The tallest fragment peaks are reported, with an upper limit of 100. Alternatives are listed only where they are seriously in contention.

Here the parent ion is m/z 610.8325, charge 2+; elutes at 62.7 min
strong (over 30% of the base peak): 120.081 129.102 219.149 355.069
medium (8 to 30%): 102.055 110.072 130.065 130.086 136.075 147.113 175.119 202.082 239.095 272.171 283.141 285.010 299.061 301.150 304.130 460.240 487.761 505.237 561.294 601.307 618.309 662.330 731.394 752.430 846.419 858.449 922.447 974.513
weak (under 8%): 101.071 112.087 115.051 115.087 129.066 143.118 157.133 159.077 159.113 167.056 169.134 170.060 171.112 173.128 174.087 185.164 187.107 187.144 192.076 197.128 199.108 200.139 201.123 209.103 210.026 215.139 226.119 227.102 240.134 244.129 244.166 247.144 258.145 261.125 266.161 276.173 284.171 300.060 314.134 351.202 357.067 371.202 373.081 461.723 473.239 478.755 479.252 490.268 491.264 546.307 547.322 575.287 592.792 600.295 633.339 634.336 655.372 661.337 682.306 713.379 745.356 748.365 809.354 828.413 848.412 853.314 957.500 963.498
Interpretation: VFKDLGTPSEK (secure, 99%)
Mods: none
Error: +4.6 ppm
Matched intensity: 40%
Bonds covered: 6 of 10
From protein: Cyclin-dependent kinase 11B (CDK11B, P21127)
Annotation: y1-H2O at 129.102; F immonium at 120.081; a2 at 219.149; y8 at 846.419; y4 at 460.240; y9 2+ at 487.761; y1 at 147.113; y7 at 731.394; y6 at 618.309; y9 at 974.513; y1-NH3 at 130.086; E immonium at 102.055; y8-H2O at 828.413; y9-NH3 2+ at 479.252; y2-H2O at 258.145; b2 at 247.144; b4 at 490.268; b4-NH3 at 473.239; y6-H2O at 600.295; y7-H2O at 713.379; y9-H2O 2+ at 478.755; PSE internal at 314.134

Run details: Species: Homo sapiens. Recorded for this sample: strain: primary erythroid progenitor (CFU-E) cells; material: whole cell lysate; clinical group: healthy donor; treatment: unstimulated, growth factor deprived; method: label-free LC-MS/MS, Q Exactive. Proteolysis: trypsin. Fragment ions were generated by HCD.